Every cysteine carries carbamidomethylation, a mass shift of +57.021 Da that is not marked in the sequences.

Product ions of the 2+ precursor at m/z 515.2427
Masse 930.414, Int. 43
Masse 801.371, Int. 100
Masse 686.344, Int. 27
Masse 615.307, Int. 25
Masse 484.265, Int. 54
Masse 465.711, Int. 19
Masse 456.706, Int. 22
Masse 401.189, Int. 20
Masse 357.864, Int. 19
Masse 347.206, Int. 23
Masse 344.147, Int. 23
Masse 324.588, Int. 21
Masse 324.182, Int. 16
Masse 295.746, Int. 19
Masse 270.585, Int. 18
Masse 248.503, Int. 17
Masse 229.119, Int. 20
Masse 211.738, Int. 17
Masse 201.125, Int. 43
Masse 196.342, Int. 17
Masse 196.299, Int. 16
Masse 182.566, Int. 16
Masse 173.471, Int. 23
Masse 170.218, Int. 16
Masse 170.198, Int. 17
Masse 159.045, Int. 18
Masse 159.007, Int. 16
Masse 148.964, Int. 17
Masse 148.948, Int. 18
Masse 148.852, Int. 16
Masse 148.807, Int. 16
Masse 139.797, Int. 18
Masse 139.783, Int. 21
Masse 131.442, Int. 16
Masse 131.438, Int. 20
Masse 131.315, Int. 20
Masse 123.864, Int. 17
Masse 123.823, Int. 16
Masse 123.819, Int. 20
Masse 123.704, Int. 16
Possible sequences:
- VEDAMHATR	almost certain
Calculated mass: 1028.4709 Da
Intensity explained: 46%
Cleavages seen: 6 of 8
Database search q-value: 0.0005
Protein: Chaperonin GroEL (groEL, Q1PZK4)
Residues: 396-404
Peak identities:
Masse 930.414, Int. 43 = y8+
Masse 801.371, Int. 100 = y7+
Masse 686.344, Int. 27 = y6+
Masse 615.307, Int. 25 = y5+
Masse 484.265, Int. 54 = y4+
Masse 465.711, Int. 19 = y8++
Masse 456.706, Int. 22 = y8-H2O++
Masse 401.189, Int. 20 = y7++
Masse 357.864, Int. 19 = unassigned
Masse 347.206, Int. 23 = y3+
Masse 344.147, Int. 23 = b3+
Masse 324.588, Int. 21 = unassigned
Masse 324.182, Int. 16 = unassigned
Masse 295.746, Int. 19 = unassigned
Masse 270.585, Int. 18 = unassigned
Masse 248.503, Int. 17 = unassigned
Masse 229.119, Int. 20 = b2+
Masse 211.738, Int. 17 = unassigned
Masse 201.125, Int. 43 = a2+
Masse 196.342, Int. 17 = unassigned
Masse 196.299, Int. 16 = unassigned
Masse 182.566, Int. 16 = unassigned
Masse 173.471, Int. 23 = unassigned
Masse 170.218, Int. 16 = unassigned
Masse 170.198, Int. 17 = unassigned
Masse 159.045, Int. 18 = unassigned
Masse 159.007, Int. 16 = unassigned
Masse 148.964, Int. 17 = unassigned
Masse 148.948, Int. 18 = unassigned
Masse 148.852, Int. 16 = unassigned
Masse 148.807, Int. 16 = unassigned
Masse 139.797, Int. 18 = unassigned
Masse 139.783, Int. 21 = unassigned
Masse 131.442, Int. 16 = unassigned
Masse 131.438, Int. 20 = unassigned
Masse 131.315, Int. 20 = unassigned
Masse 123.864, Int. 17 = unassigned
Masse 123.823, Int. 16 = unassigned
Masse 123.819, Int. 20 = unassigned
Masse 123.704, Int. 16 = unassigned

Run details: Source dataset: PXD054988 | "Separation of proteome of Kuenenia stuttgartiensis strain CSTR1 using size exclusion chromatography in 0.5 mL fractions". Biological source: Candidatus Kuenenia stuttgartensis. The sample: run type: fraction series; strain: CSTR1; material: cell extract; extract: size exclusion fraction F17 (0.5 mL); fraction: F17. Proteins were subjected to digestion with trypsin. Peptides were fragmented with HCD and the spectra were recorded on Orbitrap Fusion.